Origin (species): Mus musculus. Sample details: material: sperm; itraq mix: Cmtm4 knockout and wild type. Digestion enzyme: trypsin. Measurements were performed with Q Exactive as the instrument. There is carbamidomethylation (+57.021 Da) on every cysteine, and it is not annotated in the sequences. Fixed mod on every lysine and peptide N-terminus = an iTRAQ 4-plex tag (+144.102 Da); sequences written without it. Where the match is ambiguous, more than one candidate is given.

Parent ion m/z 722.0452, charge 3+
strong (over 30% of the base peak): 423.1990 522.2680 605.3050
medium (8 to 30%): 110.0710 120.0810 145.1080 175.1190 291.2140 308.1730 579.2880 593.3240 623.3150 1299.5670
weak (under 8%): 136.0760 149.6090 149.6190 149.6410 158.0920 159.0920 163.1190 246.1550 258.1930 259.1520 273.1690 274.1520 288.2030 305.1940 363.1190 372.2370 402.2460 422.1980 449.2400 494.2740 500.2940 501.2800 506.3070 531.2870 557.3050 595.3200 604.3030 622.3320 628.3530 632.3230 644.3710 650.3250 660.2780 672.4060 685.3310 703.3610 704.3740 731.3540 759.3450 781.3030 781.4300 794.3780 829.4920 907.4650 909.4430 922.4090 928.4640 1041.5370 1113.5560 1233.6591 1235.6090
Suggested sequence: QNLQQDGLENVHLEQVR, 0.90
Elemental formula: C88[13C]3H150N29[15N]O31
Theoretical neutral mass: 2163.1154 Da
Error: -0.8 ppm
Intensity explained: 17%
Bonds covered: 10 of 16
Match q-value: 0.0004
Protein match: Carboxypeptidase Q (Cpq, Q9WVJ3)
Residues: 91-107
Taxon: Mus musculus
Fragment ions: 175.1190 -> y1, 402.2460 -> y3, 531.2870 -> y4, 644.3710 -> y5, 781.4300 -> y6, 273.1690 -> b1, 500.2940 -> b3, 628.3530 -> b4, 928.4640 -> b7, 1041.5370 -> b8, 158.0920 -> y1-NH3, 110.0710 -> immonium H, 145.1080 -> whole tag